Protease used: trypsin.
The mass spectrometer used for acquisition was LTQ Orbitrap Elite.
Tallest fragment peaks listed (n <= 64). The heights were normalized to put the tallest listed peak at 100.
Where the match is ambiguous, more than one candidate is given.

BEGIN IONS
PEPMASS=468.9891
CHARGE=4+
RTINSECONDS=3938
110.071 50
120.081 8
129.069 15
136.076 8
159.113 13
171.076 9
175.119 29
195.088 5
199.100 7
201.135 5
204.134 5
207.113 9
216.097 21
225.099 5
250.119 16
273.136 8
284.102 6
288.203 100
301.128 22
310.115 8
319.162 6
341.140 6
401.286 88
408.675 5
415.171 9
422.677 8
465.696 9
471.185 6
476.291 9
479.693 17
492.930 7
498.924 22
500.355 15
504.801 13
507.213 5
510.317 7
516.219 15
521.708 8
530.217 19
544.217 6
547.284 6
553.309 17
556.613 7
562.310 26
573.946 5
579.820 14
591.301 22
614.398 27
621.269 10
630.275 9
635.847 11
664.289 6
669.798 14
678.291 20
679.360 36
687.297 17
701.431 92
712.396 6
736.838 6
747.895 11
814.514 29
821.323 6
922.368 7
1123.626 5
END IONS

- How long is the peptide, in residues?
  16 residues long.

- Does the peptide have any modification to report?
  Yes, the peptide bears deamidation on N7.

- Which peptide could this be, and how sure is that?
  TNYHSFN(deam)GHISNVILR (99%)

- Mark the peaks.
  110.071 = immonium H; 120.081 = immonium F; 136.076 = immonium Y; 175.119 = y1; 195.088 = int GH; 216.097 = b2; 225.099 = int HS; 273.136 = int YH-28; 288.203 = y2; 301.128 = int YH; 310.115 = int N(deam)GH; 401.286 = y3; 415.171 = int NYH; 476.291 = y8^2; 500.355 = y4; 504.801 = y9^2; 516.219 = b4; 521.708 = b9-17^2; 530.217 = b9^2; 553.309 = y10-18^2; 562.310 = y10^2; 591.301 = y15^3; 614.398 = y5; 621.269 = b11-18^2; 630.275 = b11^2; 635.847 = y11^2; 678.291 = b12-18^2; 679.360 = y12^2; 687.297 = b12^2; 701.431 = y6; 736.838 = b13^2; 747.895 = y13^2; 814.514 = y7; 922.368 = b8; 1123.626 = y10

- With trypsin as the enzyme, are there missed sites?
  None were missed.

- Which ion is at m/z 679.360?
  At m/z 679.360: y12^2, corresponding to the last 12 residues (SFNGHISNVILR), charge 2+.